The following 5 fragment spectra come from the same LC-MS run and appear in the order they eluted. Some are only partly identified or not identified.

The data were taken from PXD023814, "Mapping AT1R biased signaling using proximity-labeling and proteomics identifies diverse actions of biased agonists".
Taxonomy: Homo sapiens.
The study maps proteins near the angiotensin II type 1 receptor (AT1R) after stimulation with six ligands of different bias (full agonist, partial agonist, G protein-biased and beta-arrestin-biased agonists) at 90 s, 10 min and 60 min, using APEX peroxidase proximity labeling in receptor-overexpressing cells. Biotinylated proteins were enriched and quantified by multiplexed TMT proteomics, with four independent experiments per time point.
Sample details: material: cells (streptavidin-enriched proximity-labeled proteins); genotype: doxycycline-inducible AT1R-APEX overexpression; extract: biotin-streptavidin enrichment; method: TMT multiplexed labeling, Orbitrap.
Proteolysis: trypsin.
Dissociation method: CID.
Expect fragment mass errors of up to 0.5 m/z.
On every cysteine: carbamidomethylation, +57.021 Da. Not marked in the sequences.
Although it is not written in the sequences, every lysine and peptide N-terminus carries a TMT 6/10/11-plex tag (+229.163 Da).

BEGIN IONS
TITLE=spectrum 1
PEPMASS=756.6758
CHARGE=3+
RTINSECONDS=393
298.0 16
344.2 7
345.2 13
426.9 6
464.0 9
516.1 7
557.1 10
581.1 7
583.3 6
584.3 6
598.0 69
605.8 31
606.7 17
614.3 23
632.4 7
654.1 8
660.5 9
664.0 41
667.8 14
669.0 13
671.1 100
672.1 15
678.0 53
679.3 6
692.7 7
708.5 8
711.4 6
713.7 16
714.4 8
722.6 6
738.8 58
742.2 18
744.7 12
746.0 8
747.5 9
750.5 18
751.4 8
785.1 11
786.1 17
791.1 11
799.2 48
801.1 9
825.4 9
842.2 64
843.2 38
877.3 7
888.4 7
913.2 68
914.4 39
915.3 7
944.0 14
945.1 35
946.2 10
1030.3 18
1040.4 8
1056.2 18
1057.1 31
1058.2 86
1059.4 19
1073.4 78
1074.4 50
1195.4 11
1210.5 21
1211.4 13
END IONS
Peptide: N(+0.98)GGGGGGGGSGLHCAGNGGGGGGGPR
How sure: 0.95
Modifications: deamidation on N1; Molecular formula: C84[13C]4H139N34[15N]O34S; Monoisotopic mass: 2267.0049 Da; Mass error: +0.3 ppm
Peak assignments:
- b1, 345.2
- b4, 516.1
- y7, 557.1
- b13(2+), 598.0
- y14(2+), 605.8
- y8, 614.3
- y9-NH3, 654.1
- y9, 671.1
- y9 iso1, 672.1
- b14(2+), 678.0
- b15(2+), 713.7
- b16(2+), 742.2
- parent-H2O(3+), 750.5
- y10, 785.1
- b17(2+), 799.2
- b9, 801.1
- y11, 842.2
- y11 iso1, 843.2
- y22(2+), 877.3
- b10, 888.4
- y12, 913.2
- y12 iso1, 914.4
- b11, 945.1
- b11 iso1, 946.2
- a12, 1030.3
- b12-H2O, 1040.4
- b12, 1058.2
- b12 iso1, 1059.4
- y13, 1073.4
- y13 iso1, 1074.4
- b13, 1195.4
- y14, 1210.5
- y14 iso1, 1211.4

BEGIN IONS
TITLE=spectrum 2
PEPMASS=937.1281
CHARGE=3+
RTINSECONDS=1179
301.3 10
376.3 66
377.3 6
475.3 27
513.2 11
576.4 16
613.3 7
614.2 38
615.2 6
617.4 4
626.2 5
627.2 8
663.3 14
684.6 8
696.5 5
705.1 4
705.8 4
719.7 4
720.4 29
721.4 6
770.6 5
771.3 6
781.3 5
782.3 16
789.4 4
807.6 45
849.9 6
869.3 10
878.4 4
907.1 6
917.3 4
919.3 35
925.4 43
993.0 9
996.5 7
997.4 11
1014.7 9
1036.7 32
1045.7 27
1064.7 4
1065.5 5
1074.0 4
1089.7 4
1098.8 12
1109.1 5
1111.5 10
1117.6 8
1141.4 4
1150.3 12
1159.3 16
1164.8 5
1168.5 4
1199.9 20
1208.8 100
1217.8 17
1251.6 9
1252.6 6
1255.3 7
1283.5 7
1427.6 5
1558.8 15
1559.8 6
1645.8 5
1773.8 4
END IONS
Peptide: APN(+0.98)TPASGANGDGSMSQTQSGSTVK
How sure: 0.80
Alternative assignments: APNTPASGAN(+0.98)GDGSMSQTQSGSTVK [0.15]
The site of the modification is ambiguous.
Peak assignments (top candidate):
- b1, 301.3
- y1, 376.3
- y1 iso1, 377.3
- y2, 475.3
- b3, 513.2
- y3, 576.4
- b4, 614.2
- b4 iso1, 615.2
- y10(2+), 626.2
- y4, 663.3
- y5, 720.4
- y5 iso1, 721.4
- b6, 782.3
- y6-H2O, 789.4
- y6, 807.6
- y15(2+), 849.9
- b7, 869.3
- b17-H2O(2+), 878.4
- y16(2+), 907.1
- b19-H2O(2+), 993.0
- b9, 997.4
- y19(2+), 1014.7
- y8 or b20-H2O(2+), 1036.7
- b20(2+), 1045.7
- b21(2+), 1074.0
- y21(2+), 1098.8
- b10, 1111.5
- b22(2+), 1117.6
- b23-H2O(2+), 1159.3
- y9, 1164.8
- b11, 1168.5
- b24-H2O(2+), 1208.8
- b24(2+), 1217.8
- y10, 1251.6
- y10 iso1, 1252.6
- y24(2+), 1255.3
- b12, 1283.5
- b14, 1427.6
- b15, 1558.8
- b15 iso1, 1559.8
- b16, 1645.8
- b17, 1773.8

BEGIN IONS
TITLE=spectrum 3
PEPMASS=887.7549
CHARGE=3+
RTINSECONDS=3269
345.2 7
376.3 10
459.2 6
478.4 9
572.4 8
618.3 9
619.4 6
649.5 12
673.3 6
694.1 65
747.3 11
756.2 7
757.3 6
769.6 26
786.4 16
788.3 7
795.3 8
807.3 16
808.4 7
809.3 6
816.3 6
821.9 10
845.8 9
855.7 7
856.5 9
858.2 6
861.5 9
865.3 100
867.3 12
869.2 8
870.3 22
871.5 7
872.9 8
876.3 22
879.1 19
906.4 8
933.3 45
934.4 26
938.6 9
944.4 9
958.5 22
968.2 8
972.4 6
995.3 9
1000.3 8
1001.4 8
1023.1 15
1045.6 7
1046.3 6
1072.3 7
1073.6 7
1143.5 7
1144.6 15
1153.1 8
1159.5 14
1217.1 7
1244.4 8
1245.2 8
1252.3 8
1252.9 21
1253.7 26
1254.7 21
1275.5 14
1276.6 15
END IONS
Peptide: not identified

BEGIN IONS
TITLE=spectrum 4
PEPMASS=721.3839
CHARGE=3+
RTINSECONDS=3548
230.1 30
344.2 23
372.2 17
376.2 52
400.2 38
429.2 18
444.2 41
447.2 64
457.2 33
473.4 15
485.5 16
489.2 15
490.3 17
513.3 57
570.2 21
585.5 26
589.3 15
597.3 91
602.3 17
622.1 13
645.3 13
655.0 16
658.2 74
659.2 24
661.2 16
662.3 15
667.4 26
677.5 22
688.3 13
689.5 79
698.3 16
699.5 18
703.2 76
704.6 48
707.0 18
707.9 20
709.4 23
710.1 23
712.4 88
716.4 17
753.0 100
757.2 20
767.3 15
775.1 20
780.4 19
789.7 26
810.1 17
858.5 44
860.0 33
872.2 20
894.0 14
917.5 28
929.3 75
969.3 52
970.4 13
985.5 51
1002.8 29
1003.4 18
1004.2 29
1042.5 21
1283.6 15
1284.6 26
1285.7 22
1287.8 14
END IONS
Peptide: VDVDVPDVNIEGPDAK with a sodium ion in place of a proton (+21.982 Da); the site is not settled
How sure: 0.90
Peak assignments:
- y1, 376.2
- y2-H2O, 429.2
- b2, 444.2
- y2, 447.2
- y9(2+), 597.3
- y10(2+), 655.0
- b4, 658.2
- b4 iso1, 659.2
- y5-H2O, 698.3
- y11(2+), 703.2
- y5, 716.4
- y12(2+), 753.0
- b5, 757.2
- b14(2+), 858.5
- y14(2+), 860.0
- b15(2+), 894.0
- y15(2+), 917.5
- b7, 969.3
- b7 iso1, 970.4

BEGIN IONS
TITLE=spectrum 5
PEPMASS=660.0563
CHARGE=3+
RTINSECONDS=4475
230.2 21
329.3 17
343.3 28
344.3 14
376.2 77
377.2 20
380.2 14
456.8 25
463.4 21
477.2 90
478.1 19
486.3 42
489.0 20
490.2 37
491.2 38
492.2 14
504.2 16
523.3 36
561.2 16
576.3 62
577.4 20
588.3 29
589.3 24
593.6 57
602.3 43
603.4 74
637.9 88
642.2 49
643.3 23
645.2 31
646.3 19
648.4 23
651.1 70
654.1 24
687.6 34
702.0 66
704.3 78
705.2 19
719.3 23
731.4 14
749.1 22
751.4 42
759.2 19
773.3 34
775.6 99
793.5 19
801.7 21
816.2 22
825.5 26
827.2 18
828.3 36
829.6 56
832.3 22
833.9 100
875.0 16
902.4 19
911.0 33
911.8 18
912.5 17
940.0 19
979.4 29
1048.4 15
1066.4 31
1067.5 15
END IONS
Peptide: VLNYIFSHAQVTK
How sure: 0.99
Modifications: only the fixed ones; Molecular formula: C87[13C]8H150N20[15N]2O23; Monoisotopic mass: 1977.1453 Da; Mass error: +0.9 ppm; Peptide ends: one end was not made by the enzyme
Peak assignments:
- b1, 329.3
- y1, 376.2
- y1 iso1, 377.2
- y6(2+), 456.8
- y2, 477.2
- y2 iso1, 478.1
- b6(2+), 490.2
- y3, 576.3
- y3 iso1, 577.4
- b8(2+), 602.3
- b9(2+), 637.9
- parent-H2O(3+), 654.1
- b10(2+), 702.0
- y4, 704.3
- y4 iso1, 705.2
- b4, 719.3
- b11(2+), 751.4
- y5, 775.6
- b12(2+), 801.7
- y12(2+), 825.5
- b5, 832.3
- y6, 912.5
- b6, 979.4
- b7, 1066.4
- b7 iso1, 1067.5